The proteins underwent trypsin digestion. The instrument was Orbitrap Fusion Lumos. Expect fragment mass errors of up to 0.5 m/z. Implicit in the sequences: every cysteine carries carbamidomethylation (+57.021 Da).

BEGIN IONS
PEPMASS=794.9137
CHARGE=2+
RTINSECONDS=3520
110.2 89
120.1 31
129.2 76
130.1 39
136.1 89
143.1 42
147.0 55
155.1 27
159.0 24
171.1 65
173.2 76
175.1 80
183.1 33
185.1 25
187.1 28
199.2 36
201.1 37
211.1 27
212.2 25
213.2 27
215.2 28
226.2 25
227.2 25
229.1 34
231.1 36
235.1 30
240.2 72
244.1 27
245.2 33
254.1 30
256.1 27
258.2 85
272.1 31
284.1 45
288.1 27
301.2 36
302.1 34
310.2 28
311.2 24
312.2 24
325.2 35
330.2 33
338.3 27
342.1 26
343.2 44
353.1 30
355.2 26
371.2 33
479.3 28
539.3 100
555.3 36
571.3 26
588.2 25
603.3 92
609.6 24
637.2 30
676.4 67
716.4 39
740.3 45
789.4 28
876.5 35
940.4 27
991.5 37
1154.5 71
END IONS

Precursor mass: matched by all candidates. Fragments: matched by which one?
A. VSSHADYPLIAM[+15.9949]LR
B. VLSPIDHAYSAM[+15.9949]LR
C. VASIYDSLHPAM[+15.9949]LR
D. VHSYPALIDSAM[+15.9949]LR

C, which is VASIYDSLHPAM[+15.9949]LR.

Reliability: confident, 99%
Peak identities: y5 603.3 | imm(H) 110.2 | imm(Y) 136.1 | b3 258.2 | y1 175.1 | b3-H2O 240.2 | b11 1154.5 | b2 171.1 | y6 740.3 | a4 343.2 | a2 143.1 | b4 371.2 | b4-H2O 353.1 | y2 288.1 | y8 940.4